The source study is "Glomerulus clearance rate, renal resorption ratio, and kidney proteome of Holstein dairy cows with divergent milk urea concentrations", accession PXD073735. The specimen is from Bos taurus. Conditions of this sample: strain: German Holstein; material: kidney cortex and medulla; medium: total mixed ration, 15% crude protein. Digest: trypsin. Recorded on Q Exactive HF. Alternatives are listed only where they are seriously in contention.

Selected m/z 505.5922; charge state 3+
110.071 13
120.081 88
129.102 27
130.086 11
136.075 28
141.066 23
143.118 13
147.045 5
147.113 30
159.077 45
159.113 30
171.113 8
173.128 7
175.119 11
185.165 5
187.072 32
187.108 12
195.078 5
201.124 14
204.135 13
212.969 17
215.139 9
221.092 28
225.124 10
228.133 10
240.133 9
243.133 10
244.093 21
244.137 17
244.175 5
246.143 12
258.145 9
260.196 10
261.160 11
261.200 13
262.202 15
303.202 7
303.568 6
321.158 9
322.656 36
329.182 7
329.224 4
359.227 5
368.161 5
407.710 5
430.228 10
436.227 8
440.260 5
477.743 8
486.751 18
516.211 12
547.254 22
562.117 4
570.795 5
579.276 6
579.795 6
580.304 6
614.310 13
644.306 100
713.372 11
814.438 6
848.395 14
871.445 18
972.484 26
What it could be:
- GEGLSVTGTVC[+71.0371]HVGK	0.99
Modified residues: propionamide on C11
Calculated monoisotopic mass: 1513.7559 Da
Bonds covered: 12 of 14
Organism: Bos taurus
Neutral mass: 1513.755 Da
Fragment annotation:
147.113	y1
204.135	y2
303.202	y3
440.260	y4
614.310	y5
713.372	y6
814.438	y7
407.710	y7++
871.445	y8
436.227	y8++
972.484	y9
486.751	y9++
579.795	y11++
187.072	b2
244.093	b3
129.102	y1-H2O
130.086	y1-NH3
187.108	y2-NH3
477.743	y9-H2O++
570.795	y11-H2O++
159.077	a2
240.133	internal GLS-H2O
258.145	internal GLS
110.071	H immonium
Likely co-fragmented peptide: YGFPPEC[+71.0371]K/2 at m/z 506.23, with b2 221.092, y2 321.158, b3 368.161, y4 547.254, y5 644.306, y7 848.395